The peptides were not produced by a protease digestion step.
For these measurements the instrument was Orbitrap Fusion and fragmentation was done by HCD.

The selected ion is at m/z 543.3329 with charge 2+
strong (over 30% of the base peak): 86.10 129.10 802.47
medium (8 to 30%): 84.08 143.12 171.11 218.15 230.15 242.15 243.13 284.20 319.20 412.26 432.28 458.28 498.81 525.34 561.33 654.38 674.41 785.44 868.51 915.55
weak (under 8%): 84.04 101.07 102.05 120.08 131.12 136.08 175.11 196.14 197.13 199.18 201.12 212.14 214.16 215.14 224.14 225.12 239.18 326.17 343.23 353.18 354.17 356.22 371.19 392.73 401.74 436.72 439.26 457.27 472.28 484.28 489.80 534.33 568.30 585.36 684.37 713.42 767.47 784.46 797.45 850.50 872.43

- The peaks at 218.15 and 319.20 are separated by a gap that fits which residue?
  Delta = 101.05; match: threonine (T) (residue mass 101.05).

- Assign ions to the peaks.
  y2 = 218.15; y3 = 319.20; y4 = 432.28; y5 = 561.33; y6 = 674.41; y7 = 802.47; y7++ = 401.74; y8 = 915.55; y8++ = 458.28; b2 = 171.11; b3 = 284.20; b4 = 412.26; b5 = 525.34; b6 = 654.38; b7 = 767.47; b8 = 868.51; b9++ = 498.81; y2-NH3 = 201.12; y7-H2O = 784.46; y7-NH3 = 785.44; y7-H2O++ = 392.73; b8-H2O = 850.50; b9-H2O++ = 489.80; a2 = 143.12; prec-H2O++ = 534.33; int. LT-H2O = 197.13; int. TK-H2O = 212.14; int. IQ-CO = 214.16; int. LT = 215.14; int. IE-H2O = 225.12; int. TK = 230.15; int. IQ = 242.15; int. IE = 243.13; int. LTK = 343.23; int. QIE-H2O = 353.18; int. IEL = 356.22; int. QIE = 371.19; int. IELT = 457.27; int. ELTK = 472.28; int. IQIE = 484.28; E-H2O immonium = 84.04; K-NH3 immonium = 84.08; L/I immonium = 86.10; Q immonium = 101.07; E immonium = 102.05

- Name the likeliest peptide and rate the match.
  1. GLIQIELTKA (0.99)